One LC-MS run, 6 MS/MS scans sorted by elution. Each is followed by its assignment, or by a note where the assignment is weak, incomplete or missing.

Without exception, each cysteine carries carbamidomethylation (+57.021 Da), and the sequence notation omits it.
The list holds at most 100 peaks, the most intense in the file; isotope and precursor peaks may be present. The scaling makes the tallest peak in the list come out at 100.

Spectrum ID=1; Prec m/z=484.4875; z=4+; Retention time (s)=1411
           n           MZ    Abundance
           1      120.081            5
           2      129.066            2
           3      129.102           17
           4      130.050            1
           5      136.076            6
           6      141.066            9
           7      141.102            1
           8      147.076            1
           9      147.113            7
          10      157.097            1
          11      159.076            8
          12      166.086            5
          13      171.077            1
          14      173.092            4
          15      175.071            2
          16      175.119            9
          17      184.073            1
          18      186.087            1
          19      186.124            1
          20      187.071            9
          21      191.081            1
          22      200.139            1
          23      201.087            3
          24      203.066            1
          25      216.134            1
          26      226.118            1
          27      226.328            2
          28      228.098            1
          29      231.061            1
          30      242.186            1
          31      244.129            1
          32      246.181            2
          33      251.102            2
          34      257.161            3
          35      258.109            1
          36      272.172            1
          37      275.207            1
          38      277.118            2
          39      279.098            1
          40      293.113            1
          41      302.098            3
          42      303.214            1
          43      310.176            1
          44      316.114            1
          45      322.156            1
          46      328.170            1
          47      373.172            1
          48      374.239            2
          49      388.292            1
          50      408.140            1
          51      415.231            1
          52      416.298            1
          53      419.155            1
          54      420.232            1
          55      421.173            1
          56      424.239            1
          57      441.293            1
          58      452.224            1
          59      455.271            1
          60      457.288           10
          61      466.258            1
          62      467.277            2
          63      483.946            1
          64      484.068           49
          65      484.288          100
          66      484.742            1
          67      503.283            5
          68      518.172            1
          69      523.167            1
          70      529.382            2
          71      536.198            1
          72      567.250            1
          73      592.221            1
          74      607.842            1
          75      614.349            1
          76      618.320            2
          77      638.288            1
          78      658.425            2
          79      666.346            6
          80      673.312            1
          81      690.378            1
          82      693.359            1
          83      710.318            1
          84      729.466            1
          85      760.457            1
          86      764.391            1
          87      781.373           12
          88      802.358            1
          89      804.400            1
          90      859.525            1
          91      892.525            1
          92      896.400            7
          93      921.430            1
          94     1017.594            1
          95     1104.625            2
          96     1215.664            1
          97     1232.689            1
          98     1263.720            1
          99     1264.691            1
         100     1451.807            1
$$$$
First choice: AEN(deam)SDGQQSSAVKEDLKK - highly likely, 90%
Identified fragments: y1-H2O+ (129.10) | y1+ (147.11) | a2+ (173.09) | b2+ (201.09) | y10+ (1104.63) | y6+ (760.46) | y11-NH3+ (1215.66) | y9+ (1017.59) | b5+ (518.17) | y2+ (275.21) | y11-H2O++ (607.84) | y11+ (1232.69) | y3+ (388.29) | y7+ (859.53) | b3+ (316.11) | y5-H2O+ (614.35)

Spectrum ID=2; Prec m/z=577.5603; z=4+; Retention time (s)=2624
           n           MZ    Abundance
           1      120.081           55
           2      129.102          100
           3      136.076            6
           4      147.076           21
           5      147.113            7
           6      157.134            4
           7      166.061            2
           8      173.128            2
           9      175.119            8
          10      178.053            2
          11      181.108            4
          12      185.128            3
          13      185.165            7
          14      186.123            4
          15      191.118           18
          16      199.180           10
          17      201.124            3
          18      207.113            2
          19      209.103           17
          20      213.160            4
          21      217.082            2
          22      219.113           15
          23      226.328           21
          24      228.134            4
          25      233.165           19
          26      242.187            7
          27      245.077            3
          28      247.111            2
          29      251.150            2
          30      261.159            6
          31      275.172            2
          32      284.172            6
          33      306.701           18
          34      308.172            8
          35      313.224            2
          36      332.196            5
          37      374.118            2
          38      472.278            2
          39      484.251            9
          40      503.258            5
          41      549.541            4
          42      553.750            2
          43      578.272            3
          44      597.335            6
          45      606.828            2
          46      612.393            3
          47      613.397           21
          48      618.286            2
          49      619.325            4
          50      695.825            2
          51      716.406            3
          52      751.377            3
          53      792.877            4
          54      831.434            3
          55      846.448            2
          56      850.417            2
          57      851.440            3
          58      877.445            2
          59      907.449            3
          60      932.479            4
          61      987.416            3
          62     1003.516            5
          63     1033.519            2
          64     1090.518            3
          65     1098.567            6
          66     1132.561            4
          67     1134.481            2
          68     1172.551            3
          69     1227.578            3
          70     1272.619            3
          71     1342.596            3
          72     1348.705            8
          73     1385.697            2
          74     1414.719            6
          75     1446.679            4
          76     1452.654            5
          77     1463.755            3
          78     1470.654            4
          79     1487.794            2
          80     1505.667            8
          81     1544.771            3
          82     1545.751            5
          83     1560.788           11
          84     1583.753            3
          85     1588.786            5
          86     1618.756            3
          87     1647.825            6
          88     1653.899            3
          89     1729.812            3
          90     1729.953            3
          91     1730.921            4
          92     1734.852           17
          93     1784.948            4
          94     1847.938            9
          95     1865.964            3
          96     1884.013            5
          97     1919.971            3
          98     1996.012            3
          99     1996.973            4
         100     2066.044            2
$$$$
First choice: IKAFLSSPDHLNRPIN(deam)GNGKQ - highly likely, 95%
Identified fragments: Imm-F (120.08) | y1+ (147.08) | y16+ (1734.85) | y14+ (1560.79) | y17+ (1847.94) | y9-NH3++ (484.25) | y12+ (1348.71) | b2+ (242.19) | y15+ (1647.83) | y10+ (1098.57) | y3+ (332.20) | y5+ (503.26) | b3+ (313.22) | y6+ (618.29) | y2+ (275.17) | y19+ (2066.04) | y19++ (1033.52)

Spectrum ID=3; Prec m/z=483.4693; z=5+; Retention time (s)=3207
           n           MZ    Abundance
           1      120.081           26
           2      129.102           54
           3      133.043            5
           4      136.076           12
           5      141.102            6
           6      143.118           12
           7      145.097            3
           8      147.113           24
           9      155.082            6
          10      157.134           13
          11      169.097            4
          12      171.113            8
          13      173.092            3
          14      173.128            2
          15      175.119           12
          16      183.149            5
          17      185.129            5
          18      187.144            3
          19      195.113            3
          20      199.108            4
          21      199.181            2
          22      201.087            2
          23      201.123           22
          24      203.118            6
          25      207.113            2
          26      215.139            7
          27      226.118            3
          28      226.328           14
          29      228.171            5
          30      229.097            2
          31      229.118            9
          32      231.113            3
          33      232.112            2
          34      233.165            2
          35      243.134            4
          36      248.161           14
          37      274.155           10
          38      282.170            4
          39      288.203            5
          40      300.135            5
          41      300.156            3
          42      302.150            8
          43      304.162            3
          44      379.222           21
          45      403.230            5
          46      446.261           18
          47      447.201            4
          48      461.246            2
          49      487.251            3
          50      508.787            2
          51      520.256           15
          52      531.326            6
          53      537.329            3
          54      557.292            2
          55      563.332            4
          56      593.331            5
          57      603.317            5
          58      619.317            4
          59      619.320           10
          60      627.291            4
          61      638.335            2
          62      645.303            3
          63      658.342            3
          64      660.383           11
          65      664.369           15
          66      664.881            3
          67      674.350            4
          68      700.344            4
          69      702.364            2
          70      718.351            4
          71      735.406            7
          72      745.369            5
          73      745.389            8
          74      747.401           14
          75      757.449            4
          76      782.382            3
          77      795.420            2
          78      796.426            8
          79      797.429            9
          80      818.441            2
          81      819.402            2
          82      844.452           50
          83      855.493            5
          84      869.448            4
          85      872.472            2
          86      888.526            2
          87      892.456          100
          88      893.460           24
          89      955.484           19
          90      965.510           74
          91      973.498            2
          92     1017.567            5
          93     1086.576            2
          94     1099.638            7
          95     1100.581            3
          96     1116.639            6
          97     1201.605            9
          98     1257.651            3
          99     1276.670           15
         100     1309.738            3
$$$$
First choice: unassigned

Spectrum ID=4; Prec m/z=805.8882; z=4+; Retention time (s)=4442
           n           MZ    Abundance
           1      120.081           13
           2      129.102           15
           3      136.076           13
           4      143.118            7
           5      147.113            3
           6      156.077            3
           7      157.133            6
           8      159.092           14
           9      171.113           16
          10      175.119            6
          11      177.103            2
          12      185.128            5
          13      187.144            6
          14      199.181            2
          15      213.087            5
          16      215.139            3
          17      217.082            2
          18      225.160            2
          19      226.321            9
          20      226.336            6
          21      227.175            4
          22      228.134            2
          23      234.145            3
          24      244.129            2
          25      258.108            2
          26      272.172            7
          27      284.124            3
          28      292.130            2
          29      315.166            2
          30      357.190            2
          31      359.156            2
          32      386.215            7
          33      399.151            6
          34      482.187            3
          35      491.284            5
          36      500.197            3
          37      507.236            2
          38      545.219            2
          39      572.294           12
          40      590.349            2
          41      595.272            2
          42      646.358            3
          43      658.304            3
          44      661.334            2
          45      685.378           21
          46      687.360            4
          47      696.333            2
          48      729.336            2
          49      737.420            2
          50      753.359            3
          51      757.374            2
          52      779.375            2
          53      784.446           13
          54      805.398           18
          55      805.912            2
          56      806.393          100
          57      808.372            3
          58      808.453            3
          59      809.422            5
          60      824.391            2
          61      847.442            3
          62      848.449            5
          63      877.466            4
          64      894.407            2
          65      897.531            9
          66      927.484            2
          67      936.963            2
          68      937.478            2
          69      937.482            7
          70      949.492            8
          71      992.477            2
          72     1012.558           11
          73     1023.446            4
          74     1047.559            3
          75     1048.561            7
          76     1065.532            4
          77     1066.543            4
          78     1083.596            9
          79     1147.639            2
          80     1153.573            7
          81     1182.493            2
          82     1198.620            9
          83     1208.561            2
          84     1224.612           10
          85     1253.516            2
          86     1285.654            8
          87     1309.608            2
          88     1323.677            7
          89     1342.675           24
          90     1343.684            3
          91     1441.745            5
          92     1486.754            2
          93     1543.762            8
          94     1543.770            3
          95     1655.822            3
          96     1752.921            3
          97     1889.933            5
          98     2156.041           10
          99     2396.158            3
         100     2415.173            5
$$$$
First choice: VDFTEEEIN(deam)NMKIELEKYGIQM(ox)PAFSK - less likely, 35%; or VDFTEEEINN(deam)MKIELEKYGIQM(ox)PAFSK - less likely, 30%
Identified fragments (first sequence): y1-H2O+ (129.10) | Imm-Y (136.08) | Imm-F (120.08) | y11+ (1285.65) | y16++ (949.49) | y8+ (937.48) | y2+ (234.15) | y15-NH3+ (1752.92) | y1+ (147.11) | y7+ (824.39) | y6+ (696.33)

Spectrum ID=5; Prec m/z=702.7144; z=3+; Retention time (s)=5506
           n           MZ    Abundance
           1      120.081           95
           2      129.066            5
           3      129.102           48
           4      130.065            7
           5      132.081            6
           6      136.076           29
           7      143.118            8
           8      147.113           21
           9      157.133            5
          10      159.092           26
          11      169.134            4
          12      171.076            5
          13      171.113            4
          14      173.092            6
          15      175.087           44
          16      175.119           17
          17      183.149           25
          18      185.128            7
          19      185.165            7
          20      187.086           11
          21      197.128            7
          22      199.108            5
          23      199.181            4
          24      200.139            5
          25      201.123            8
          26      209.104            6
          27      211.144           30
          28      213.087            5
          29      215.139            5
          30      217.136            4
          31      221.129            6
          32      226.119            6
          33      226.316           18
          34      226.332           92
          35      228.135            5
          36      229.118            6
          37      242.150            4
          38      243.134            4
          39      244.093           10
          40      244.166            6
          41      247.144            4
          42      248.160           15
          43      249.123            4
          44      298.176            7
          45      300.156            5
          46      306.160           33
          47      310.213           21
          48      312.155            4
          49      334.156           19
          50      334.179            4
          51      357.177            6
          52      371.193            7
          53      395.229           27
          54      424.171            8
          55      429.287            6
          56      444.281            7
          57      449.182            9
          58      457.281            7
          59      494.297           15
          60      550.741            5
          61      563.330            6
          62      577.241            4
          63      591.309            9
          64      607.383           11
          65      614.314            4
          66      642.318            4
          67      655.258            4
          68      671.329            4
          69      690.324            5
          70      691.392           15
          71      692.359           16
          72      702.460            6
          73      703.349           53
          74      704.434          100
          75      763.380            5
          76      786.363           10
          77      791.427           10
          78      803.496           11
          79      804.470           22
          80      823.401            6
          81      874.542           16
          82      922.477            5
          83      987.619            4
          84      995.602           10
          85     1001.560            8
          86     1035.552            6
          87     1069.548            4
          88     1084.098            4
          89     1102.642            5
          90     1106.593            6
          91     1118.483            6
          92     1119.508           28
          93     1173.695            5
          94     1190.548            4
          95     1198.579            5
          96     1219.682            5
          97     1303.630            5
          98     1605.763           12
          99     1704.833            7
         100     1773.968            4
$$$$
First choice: FWN(deam)QLDKADIAVPLVFTK - highly likely, 95%
Identified fragments: y6+ (704.43) | Imm-F (120.08) | y1-H2O+ (129.10) | a2+ (306.16) | b9+ (1119.51) | y3+ (395.23) | Imm-W (159.09) | y1+ (147.11) | int(VPL) (310.21) | b2+ (334.16) | y8+ (874.54) | y4+ (494.30) | y2+ (248.16) | y5+ (607.38) | y7+ (803.50) | b3+ (449.18) | int(PLVF) (457.28) | int(ADIA) (371.19) | int(N(deam)QL) (357.18) | b5+ (690.32) | b11+ (1303.63) | int(ADI) (300.16) | y11+ (1173.70) | y10+ (1102.64) | y9+ (987.62) | b4+ (577.24)

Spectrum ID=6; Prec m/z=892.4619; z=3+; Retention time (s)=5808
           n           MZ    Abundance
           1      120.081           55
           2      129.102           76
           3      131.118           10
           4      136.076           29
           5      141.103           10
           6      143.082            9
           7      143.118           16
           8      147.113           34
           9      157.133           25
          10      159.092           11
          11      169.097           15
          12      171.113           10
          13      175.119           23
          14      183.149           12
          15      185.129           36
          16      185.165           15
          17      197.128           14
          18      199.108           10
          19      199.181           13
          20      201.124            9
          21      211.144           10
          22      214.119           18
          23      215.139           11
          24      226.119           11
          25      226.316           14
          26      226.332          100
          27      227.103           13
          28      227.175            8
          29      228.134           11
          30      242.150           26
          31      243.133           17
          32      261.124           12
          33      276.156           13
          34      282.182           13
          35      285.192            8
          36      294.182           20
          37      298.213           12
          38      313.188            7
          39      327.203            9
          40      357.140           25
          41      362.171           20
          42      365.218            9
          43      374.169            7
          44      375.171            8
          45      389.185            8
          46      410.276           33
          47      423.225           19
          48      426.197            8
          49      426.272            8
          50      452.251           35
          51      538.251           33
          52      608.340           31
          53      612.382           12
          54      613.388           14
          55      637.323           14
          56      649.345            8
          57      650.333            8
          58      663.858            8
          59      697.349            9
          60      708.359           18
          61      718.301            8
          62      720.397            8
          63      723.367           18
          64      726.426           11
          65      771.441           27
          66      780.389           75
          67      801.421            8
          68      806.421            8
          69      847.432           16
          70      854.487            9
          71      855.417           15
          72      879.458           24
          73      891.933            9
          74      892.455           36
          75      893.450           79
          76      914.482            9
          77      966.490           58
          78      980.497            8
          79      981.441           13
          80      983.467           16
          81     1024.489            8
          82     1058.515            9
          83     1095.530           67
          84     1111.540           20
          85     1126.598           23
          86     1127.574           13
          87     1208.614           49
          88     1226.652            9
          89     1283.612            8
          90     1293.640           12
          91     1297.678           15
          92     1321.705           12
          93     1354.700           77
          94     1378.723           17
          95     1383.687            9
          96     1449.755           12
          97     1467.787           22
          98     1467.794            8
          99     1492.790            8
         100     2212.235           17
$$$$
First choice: KPALPYTPGSDVAGIIESVGDGVSAFK - highly likely, 90%
Identified fragments: b14+ (1354.70) | y1-H2O+ (129.10) | y8+ (780.39) | y11+ (1095.53) | y10+ (966.49) | Imm-F (120.08) | y12+ (1208.61) | int(AL) (185.13) | y4+ (452.25) | y1+ (147.11) | b4+ (410.28) | y6+ (608.34) | Imm-Y (136.08) | b7+ (771.44) | int(AGI) (242.15) | int(AL-CO) (157.13) | int(PGSD) (357.14) | y9+ (879.46) | b15+ (1467.79) | int(PYT) (362.17) | y2+ (294.18) | y7+ (723.37) | int(IE) (243.13) | y14+ (1378.72) | int(VA-CO) (143.12) | int(PA) (169.10) | b13+ (1297.68) | b4-NH3++ (197.13) | int(II-CO) (199.18) | int(PAL) (282.18) | b11+ (1127.57) | int(PY) (261.12) | y13+ (1321.71) | y15+ (1449.76) | int(LP-CO) (183.15) | int(IE-CO) (215.14) | int(VAG) (228.13) | int(TP) (199.11) | int(LP) (211.14) | int(VA) (171.11) | int(PA-CO) (141.10) | y3+ (365.22) | b12+ (1226.65) | b13++ (649.35) | int(II) (227.18)

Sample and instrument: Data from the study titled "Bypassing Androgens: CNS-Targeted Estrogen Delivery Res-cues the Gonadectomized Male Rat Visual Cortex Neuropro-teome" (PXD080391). Taxon: Rattus norvegicus. Visual cortex homogenized in 8 M urea, reduced, alkylated, trypsin digested, C18 cleanup; nanoLC on PepMap Neo C18 with Orbitrap Exploris 480, positive mode, DDA (90 min gradient) and DIA (60 min, variable 8 m/z windows). Recorded for this sample: strain: Brown Norway; material: visual cortex; treatment: orchiectomy. Digestion enzyme: trypsin. Which instrument? Orbitrap Exploris 480.